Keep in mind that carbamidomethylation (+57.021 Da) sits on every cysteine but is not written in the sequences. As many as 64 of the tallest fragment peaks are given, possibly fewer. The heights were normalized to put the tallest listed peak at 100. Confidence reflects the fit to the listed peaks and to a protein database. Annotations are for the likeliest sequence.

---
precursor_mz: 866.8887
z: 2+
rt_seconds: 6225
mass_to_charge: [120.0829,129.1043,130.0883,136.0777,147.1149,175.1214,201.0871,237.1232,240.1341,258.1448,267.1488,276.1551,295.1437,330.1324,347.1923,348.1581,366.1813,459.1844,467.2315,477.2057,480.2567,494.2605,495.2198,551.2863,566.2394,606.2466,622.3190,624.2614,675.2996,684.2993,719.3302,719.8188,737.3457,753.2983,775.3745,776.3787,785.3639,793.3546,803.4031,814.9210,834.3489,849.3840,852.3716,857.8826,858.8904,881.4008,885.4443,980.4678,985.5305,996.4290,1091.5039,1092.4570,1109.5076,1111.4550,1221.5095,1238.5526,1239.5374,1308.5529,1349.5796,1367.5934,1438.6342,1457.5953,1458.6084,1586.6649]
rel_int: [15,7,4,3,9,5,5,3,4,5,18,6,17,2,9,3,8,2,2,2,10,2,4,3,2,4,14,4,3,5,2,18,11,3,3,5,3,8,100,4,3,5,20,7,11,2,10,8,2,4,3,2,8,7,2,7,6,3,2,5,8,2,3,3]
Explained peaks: [(147.1149, "y1+ +K"), (276.1551, "y2+ +E"), (347.1923, "y3+ +A"), (494.2605, "y4+ +F"), (551.2863, "y5+ +G"), (622.3190, "y6+ +A"), (737.3457, "y7+ +D"), (852.3716, "y8+ +N(+0.98)"), (980.4678, "y9+ +K"), (1109.5076, "y10+ +E"), (1238.5526, "y11+ +E"), (1367.5934, "y12+ +E"), (684.2993, "y12++"), (1438.6342, "y13+ +A"), (719.8188, "y13++"), (793.3546, "y14++ +F"), (295.1437, "b2+ +FF"), (366.1813, "b3+ +A"), (495.2198, "b4+ +E"), (624.2614, "b5+ +E"), (881.4008, "b7+ +EK"), (996.4290, "b8+ +N(+0.98)"), (1111.4550, "b9+ +D"), (1586.6649, "b14+"), (130.0883, "y1-NH3+"), (258.1448, "y2-H2O+"), (719.3302, "y7-H2O+"), (1091.5039, "y10-H2O+"), (1349.5796, "y12-H2O+"), (675.2996, "y12-H2O++"), (1221.5095, "b11-H2O+"), (267.1488, "a2+"), (467.2315, "a4+"), (857.8826, "precursor-H2O++"), (201.0871, "AE internal"), (348.1581, "FAE internal"), (120.0829, "imm(F)")]
Peptide call: FFAEEEKN(+0.98)DAGFAEK
Estimated confidence: 99%
Mods: deamidation on N8
Molecular formula: C78H109N17O28
Calculated monoisotopic mass: 1731.7628 Da
Intensity explained: 55%
Bond coverage: 14 of 14
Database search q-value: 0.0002
Precursor neutral mass: 1731.763 Da

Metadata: Recorded for this sample: organism: Synechococcus; treatment: cyanophage infection. The peptides result from digestion with trypsin. The mass spectrometer used was Q Exactive, with HCD as the fragmentation method.